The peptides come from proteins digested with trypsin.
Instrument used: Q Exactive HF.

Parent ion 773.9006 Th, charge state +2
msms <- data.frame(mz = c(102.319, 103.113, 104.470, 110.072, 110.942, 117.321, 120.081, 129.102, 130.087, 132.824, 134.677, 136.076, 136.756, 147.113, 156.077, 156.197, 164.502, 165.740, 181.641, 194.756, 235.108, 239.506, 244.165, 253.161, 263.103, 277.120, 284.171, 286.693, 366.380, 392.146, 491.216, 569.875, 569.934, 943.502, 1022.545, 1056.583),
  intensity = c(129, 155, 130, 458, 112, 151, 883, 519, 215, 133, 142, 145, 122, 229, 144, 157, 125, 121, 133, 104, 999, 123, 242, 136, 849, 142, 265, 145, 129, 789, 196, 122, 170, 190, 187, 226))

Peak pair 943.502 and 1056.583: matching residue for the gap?
That is a gap of 113.081, so it matches leucine or isoleucine (L/I) (residue mass 113.084).

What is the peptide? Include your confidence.
- DFEVLNEGFLVHK: almost certain

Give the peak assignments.
Imm-H (110.072); Imm-F (120.081); y1-H2O (129.102); y1-NH3 (130.087); y1 (147.113); a2 (235.108); b2 (263.103); int(FE) (277.120); y2 (284.171); b3 (392.146); b4 (491.216); y8 (943.502); y9 (1056.583)

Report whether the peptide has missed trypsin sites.
There are none.